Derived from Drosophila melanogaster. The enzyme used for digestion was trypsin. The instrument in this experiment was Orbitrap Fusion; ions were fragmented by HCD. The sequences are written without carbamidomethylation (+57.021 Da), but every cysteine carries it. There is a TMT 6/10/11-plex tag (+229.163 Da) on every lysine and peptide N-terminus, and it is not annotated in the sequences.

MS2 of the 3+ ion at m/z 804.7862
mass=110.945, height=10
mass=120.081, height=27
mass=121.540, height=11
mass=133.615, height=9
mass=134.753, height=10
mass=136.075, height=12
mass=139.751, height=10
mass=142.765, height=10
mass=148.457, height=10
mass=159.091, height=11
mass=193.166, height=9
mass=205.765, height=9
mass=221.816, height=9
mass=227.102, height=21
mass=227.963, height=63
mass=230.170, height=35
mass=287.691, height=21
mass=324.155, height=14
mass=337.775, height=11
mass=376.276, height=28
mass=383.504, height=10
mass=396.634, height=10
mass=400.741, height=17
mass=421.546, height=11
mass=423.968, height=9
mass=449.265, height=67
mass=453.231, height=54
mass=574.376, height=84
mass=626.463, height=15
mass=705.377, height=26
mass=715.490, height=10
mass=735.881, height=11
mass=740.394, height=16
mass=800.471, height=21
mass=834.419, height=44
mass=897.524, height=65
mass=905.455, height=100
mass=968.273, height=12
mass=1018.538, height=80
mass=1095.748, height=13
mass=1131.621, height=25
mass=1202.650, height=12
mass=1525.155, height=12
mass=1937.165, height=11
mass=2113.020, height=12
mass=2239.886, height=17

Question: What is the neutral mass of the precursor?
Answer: The value is 2411.337 Da, the product of (m/z − 1.00728) and 3.

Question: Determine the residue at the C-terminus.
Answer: The residue is lysine (K).

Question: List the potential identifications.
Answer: NVFDEAILAALEPPEPTK (almost certain, 99%)

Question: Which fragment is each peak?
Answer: 120.08 F immonium, 227.10 internal EP, 230.17 cleaved tag, 287.69 y3²⁺, 324.16 internal EPP, 376.28 y1, 400.74 y5²⁺, 449.27 y6²⁺, 574.38 y3, 705.38 b4, 800.47 y5, 834.42 b5, 897.52 y6, 905.46 b6, 1018.54 b7, 1131.62 b8, 1202.65 b9

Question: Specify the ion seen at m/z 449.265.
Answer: Ion: y6²⁺. m/z: 449.265. Corresponds to the last 6 residues (PPEPTK), charge 2+.